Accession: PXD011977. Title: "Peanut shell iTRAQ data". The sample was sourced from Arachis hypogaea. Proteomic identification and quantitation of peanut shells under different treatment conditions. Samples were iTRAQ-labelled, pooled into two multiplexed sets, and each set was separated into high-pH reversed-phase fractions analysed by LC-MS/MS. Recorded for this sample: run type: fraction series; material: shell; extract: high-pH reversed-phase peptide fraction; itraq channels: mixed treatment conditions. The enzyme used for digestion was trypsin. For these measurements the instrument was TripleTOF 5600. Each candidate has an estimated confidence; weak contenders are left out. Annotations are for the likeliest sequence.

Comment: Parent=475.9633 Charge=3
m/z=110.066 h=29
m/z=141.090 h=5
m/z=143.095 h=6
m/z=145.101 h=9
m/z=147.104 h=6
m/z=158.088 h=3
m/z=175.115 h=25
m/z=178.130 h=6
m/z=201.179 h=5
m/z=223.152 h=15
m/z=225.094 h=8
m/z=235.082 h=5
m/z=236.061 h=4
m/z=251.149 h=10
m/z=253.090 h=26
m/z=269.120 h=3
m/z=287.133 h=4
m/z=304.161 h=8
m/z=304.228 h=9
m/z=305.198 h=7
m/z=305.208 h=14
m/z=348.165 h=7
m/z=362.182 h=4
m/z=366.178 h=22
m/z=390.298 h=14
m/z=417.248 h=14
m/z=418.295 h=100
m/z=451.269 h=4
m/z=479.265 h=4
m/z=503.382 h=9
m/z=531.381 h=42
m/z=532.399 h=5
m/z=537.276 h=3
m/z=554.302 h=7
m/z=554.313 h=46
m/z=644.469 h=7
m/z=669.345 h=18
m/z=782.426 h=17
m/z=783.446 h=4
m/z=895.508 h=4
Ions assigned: 251.149 = internal HI, 287.133 = y2-NH3, 304.161 = y2, 366.178 = internal LDH, 390.298 = a1, 417.248 = y3, 418.295 = b1, 479.265 = internal ILDH, 503.382 = a2, 531.381 = b2, 537.276 = y4-NH3, 554.302 = y4, 644.469 = b3, 782.426 = y6, 895.508 = y7
Sequence: [iTRAQ8plex]-LLILDHIER, probability 99%
PTMs: an iTRAQ 8-plex tag on the N-terminus
Elemental formula: C58[13C]7H112N17[15N]O17
Calculated mass: 1424.8658 Da
Precursor error: +1.6 ppm
Cleavages seen: 6 of 8
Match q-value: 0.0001